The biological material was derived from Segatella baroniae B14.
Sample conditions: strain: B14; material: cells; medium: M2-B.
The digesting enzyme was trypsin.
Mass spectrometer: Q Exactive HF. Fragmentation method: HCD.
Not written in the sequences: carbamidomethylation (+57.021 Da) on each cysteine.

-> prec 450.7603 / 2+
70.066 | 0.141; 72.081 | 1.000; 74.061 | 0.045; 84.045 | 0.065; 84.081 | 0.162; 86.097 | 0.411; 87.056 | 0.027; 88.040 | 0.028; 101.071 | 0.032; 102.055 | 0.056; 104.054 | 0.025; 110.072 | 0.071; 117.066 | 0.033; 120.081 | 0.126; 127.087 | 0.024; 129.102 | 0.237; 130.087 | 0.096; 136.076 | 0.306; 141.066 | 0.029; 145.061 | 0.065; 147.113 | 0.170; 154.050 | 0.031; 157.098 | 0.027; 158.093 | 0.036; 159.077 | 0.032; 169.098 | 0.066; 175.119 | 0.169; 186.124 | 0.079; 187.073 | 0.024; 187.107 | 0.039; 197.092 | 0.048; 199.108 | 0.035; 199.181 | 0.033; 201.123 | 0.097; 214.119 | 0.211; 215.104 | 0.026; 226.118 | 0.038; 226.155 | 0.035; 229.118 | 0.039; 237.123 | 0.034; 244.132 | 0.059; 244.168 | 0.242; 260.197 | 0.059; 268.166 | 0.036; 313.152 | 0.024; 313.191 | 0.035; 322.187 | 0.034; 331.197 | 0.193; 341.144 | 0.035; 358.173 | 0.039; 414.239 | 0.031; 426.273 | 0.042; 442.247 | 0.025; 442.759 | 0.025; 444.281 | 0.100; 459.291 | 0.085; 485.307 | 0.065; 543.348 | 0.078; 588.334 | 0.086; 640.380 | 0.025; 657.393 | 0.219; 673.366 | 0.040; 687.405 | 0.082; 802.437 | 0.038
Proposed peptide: SGVNVLSPK (confidence 99%)
Modifications: none
Elemental formula: C39H69N11O13
Monoisotopic mass: 899.5076 Da
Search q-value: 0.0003
Source protein: Putative 5-nucleotidase family protein (PBR_1111, D8E021)
Position in protein: 211-219
Species: Segatella baroniae
Neutral mass: 899.506 Da
Fragment annotation: 72.081 is immonium V | 86.097 is immonium L/I | 244.168 is y(2) | 129.102 is y(1)-H2O | 657.393 is y(6) | 214.119 is int. VN | 331.197 is y(3) | 147.113 is y(1) | 84.081 is immonium K-NH3 | 70.066 is immonium P | 444.281 is y(4) | 201.123 is int. LS | 130.087 is y(1)-NH3 | 186.124 is int. VN-CO | 543.348 is y(5) | 145.061 is b(2) | 244.132 is b(3) | 426.273 is y(4)-H2O | 358.173 is b(4) | 226.118 is b(3)-H2O | 226.155 is y(2)-H2O | 341.144 is b(4)-NH3 | 117.066 is a(2) | 157.098 is int. GV | 87.056 is immonium N | 442.247 is parent-NH3²⁺